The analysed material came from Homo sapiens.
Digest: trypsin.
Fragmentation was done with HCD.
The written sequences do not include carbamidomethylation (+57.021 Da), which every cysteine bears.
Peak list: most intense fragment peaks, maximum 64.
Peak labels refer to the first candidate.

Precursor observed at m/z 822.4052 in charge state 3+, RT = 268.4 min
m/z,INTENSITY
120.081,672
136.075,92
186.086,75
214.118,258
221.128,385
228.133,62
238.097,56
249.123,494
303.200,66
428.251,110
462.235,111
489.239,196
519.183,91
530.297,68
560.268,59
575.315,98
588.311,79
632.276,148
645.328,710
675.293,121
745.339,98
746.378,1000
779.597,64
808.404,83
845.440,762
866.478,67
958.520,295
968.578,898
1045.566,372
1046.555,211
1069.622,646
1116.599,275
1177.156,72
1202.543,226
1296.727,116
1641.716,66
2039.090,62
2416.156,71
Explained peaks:
489.239: y4
588.311: y5 +V
645.328: y6 +G
746.378: y7 +T
845.440: y8 +V
958.520: y9 +I
1045.566: y10 +S
1116.599: y11 +A
186.086: b2 +NA
519.183: b5 +ADM[+15.9949]
632.276: b6 +I
1202.543: b11
120.081: imm(F)
Peptide: NAADM[+15.9949]ILLDDNFASIVTGVEQGR
Chance of being right: 99%
PTMs: oxidation on M5
Chemical formula: C104H169N29O38S
Precursor error: +1.4 ppm
Cleavages seen: 12 of 22
Protein's organism: Homo sapiens
Observed mass: 2464.194 Da